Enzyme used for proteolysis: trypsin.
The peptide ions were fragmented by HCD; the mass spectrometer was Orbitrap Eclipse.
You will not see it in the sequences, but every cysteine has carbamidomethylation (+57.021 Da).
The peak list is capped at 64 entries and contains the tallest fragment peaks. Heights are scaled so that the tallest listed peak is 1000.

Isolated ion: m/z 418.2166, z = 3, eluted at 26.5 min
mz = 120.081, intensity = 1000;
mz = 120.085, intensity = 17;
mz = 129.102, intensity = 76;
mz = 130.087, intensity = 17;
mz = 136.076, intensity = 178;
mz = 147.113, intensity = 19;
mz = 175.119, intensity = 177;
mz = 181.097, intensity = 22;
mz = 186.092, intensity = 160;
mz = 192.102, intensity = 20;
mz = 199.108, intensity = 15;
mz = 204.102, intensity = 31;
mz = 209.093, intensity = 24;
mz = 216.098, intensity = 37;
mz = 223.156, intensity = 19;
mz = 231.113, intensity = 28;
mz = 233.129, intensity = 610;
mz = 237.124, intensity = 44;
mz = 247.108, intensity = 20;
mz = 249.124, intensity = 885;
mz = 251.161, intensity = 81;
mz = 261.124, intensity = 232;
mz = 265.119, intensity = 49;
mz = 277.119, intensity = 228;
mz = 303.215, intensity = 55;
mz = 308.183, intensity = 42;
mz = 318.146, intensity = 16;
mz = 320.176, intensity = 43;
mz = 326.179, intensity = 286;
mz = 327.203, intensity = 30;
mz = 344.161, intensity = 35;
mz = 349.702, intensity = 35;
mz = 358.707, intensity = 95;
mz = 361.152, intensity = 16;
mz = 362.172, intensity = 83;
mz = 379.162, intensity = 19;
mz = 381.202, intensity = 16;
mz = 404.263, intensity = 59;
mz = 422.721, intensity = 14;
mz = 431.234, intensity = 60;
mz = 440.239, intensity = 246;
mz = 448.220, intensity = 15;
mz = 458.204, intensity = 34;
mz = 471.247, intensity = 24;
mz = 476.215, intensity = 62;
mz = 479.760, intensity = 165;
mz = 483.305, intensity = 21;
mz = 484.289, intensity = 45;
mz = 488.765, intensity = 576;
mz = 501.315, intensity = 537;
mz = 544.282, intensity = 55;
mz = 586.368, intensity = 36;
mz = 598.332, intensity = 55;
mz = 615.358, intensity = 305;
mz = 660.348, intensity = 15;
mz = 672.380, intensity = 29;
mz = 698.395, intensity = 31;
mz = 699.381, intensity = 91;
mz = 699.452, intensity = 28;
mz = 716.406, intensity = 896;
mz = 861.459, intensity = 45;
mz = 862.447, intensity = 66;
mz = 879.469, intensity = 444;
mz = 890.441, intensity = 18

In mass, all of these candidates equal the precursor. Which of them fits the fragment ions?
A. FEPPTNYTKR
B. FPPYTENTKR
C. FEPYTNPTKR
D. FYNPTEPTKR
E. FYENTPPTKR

Candidate C.

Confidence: firm
Interpreted peaks: 120.081 is immonium F | 136.076 is immonium Y | 175.119 is y(1)+ | 181.097 is PT-H2O internal | 199.108 is PT internal | 216.098 is TN internal | 233.129 is PY-CO internal | 237.124 is YT-CO internal | 247.108 is YT-H2O internal | 249.124 is a(2)+ | 251.161 is y(4)++ | 261.124 is PY internal | 265.119 is YT internal | 277.119 is b(2)+ | 303.215 is y(2)+ | 308.183 is y(5)++ | 326.179 is y(8)+++ | 327.203 is PTK internal | 344.161 is PYT-H2O internal | 349.702 is y(6)-H2O++ | 358.707 is y(6)++ | 361.152 is YTN-H2O internal | 362.172 is PYT internal | 379.162 is YTN internal | 404.263 is y(3)+ | 431.234 is y(7)-H2O++ | 440.239 is y(7)++ | 476.215 is PYTN internal | 479.760 is y(8)-H2O++ | 483.305 is y(4)-H2O+ | 484.289 is y(4)-NH3+ | 488.765 is y(8)++ | 501.315 is y(4)+ | 544.282 is y(9)-H2O++ | 598.332 is y(5)-NH3+ | 615.358 is y(5)+ | 698.395 is y(6)-H2O+ | 699.381 is y(6)-NH3+ | 716.406 is y(6)+ | 861.459 is y(7)-H2O+ | 862.447 is y(7)-NH3+ | 879.469 is y(7)+